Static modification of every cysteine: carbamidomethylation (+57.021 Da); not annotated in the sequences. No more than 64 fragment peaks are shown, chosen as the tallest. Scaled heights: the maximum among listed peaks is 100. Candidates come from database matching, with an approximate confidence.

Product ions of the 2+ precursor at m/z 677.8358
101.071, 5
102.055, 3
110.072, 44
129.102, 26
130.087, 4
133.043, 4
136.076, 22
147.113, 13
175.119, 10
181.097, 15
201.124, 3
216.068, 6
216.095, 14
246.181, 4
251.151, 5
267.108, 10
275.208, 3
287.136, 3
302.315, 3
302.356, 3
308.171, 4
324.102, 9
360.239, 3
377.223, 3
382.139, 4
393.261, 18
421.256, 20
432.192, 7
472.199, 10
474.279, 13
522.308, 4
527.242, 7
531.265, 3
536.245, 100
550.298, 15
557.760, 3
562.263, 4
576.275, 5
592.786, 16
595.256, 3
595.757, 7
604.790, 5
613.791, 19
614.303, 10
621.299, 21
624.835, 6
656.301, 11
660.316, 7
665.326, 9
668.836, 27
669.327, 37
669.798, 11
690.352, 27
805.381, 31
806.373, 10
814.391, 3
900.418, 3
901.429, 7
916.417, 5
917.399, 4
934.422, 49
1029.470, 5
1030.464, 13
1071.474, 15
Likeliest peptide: LGIHEDSENRGK - 90%
Monoisotopic mass: 1353.6637 Da
Error: -4.9 ppm
Backbone bonds with an ion: 10 of 11
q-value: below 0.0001
Protein: Heat shock protein HSP 90-alpha (QR46_2446, A0A132NU17)
Location: 101-112
Taxon: Giardia duodenalis
Fragment annotation: immonium E (102.055); immonium H (110.072); y1-H2O (129.102); y1-NH3 (130.087); y1 (147.113); internal IH (251.151); internal HE (267.108); internal GIH (308.171); y3 (360.239); internal HED (382.139); a4 (393.261); b4 (421.256); y4 (474.279); a5 (522.308); y9-H2O(2+) (527.242); y9(2+) (536.245); b5 (550.298); b10(2+) (576.275); y10(2+) (592.786); b11(2+) (604.790); y11(2+) (621.299); b6 (665.326); precursor-H2O(2+) (668.836); precursor-NH3(2+) (669.327); y6 (690.352); y7 (805.381); y8-H2O (916.417); y8-NH3 (917.399); y8 (934.422); y9 (1071.474)

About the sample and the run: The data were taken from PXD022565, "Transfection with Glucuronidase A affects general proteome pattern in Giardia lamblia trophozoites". The analysed material came from Giardia duodenalis assemblage B. Recorded for this sample: strain: WBC6; material: trophozoites; genotype: wild type (untransfected); medium: modified TYI-S-33. Digestion of the proteins employed trypsin. The peptide ions were fragmented by HCD; the mass spectrometer was Q Exactive HF.